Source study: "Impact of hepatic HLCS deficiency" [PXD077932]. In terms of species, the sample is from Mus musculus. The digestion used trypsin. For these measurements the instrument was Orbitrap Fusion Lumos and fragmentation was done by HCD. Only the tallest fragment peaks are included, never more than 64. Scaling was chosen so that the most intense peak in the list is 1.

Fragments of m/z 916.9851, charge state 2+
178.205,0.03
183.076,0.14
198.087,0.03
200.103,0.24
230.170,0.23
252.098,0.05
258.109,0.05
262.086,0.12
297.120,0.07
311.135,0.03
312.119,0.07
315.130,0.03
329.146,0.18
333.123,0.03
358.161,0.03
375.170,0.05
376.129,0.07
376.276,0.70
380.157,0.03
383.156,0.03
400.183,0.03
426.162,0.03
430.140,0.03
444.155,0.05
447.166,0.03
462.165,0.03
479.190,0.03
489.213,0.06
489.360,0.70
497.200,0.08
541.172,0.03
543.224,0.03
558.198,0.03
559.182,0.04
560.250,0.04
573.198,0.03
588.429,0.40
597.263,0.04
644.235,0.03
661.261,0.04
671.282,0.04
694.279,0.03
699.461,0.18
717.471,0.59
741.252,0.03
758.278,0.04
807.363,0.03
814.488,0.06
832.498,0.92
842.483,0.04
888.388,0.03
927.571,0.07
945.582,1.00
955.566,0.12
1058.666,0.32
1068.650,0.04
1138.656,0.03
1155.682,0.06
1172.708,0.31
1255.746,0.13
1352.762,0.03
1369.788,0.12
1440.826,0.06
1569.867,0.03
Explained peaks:
376.276 y1 +K[TMT6plex]
489.360 y2 +L
588.429 y3 +V
717.471 y4 +E
832.498 y5 +D
945.582 y6 +L
1058.666 y7 +L
1172.708 y8 +N
200.103 b2 +AQ
329.146 b3 +E
400.183 b4 +A
661.261 b6 +NM[Oxidation]
888.388 b8 +NL
699.461 y4-18
814.488 y5-18
927.571 y6-18
1155.682 y8-17
1255.746 y9-64
1369.788 y10-64
1440.826 y11-64
1569.867 y12-64
183.076 b2-17
311.135 b3-18
312.119 b3-17
383.156 b4-17
497.200 b5-17
597.263 b6-64
644.235 b6-17
758.278 b7-17
258.109 internal QE
262.086 internal NM[Oxidation]
297.120 internal EAN-18
315.130 internal EAN
333.123 internal ANM[Oxidation]
358.161 internal LDE
375.170 internal M[Oxidation]NL
376.129 internal NM[Oxidation]N
447.166 internal ANM[Oxidation]N
462.165 internal EANM[Oxidation]
489.213 internal NM[Oxidation]NL
230.170 tag ion
Best hit: AQEANM[Oxidation]NLLDEVLK[TMT6plex]
P(correct): 99%
Could also be: none close
Chemical formula: C75[13C]4H134N19[15N]O27S
Monoisotopic mass: 1831.9553 Da
Bond coverage: 11 of 13
From protein: Alpha-aminoadipic semialdehyde synthase, mitochondrial (Aass, Q99K67)
Species: Mus musculus
Observed mass: 1831.956 Da
Stretches of unproven order: A1-Q2, N5-M6